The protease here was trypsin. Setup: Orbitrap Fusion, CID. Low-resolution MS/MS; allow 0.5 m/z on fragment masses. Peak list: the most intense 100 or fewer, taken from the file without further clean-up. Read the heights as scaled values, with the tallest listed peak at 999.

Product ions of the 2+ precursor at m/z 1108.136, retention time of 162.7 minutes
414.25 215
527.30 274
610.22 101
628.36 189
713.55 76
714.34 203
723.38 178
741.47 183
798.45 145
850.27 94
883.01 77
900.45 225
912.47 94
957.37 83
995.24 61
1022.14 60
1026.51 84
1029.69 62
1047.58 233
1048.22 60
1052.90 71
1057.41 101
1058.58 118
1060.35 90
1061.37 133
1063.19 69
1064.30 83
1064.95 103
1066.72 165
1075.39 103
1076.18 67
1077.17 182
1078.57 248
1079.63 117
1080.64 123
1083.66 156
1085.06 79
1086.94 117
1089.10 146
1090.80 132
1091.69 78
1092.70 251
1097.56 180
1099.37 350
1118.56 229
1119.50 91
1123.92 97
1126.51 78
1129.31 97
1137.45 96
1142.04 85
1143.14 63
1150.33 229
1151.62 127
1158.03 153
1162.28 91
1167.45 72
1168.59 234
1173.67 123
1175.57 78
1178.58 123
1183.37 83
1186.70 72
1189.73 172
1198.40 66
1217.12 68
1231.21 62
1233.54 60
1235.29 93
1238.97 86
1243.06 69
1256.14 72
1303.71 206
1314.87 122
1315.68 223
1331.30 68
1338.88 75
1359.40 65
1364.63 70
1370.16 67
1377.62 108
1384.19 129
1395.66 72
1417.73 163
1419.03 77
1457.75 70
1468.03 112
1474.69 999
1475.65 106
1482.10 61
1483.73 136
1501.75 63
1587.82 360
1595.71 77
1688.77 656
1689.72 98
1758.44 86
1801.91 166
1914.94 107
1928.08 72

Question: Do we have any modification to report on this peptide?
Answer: Yep: a TMT 6/10/11-plex tag on the N-terminus.

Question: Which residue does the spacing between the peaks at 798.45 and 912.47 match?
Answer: Observed 114.02, residue mass 114.04, matched to asparagine (N).

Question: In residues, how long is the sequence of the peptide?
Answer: 19 residues in total.

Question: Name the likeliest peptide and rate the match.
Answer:
#1 (tmt)-ALITLGNNAAFSVNQAIIR (99%)

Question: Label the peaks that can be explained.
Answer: 714.34 y6, 900.45 y8, 1047.58 y9, 1118.56 y10, 1189.73 y11, 1303.71 y12, 1417.73 y13, 1474.69 y14, 1587.82 y15, 1688.77 y16, 1801.91 y17, 1914.94 y18, 414.25 b2, 527.30 b3, 628.36 b4, 741.47 b5, 798.45 b6, 912.47 b7, 1026.51 b8, 1097.56 b9, 1168.59 b10, 1315.68 b11, 1501.75 b13, 1928.08 b17, 1457.75 y14-NH3, 723.38 b5-H2O, 1080.64 b9-NH3, 1151.62 b10-NH3, 1483.73 b13-H2O, 713.55 a5, 1099.37 precursor-H2O^2, 1119.50 y10+i, 1475.65 y14+i, 1689.72 y16+i

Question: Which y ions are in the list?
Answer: y6, y8, y9, y10, y11, y12, y13, y14, y15, y16, y17 and y18.

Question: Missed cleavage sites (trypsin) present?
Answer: None present.

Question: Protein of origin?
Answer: Armadillo repeat-containing protein 10 (ARMC10, Q8N2F6), residues 117 to 135.

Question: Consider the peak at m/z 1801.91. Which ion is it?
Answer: The peak at m/z 1801.91 is y17: the last 17 residues (ITLGNNAAFSVNQAIIR), charge 1+.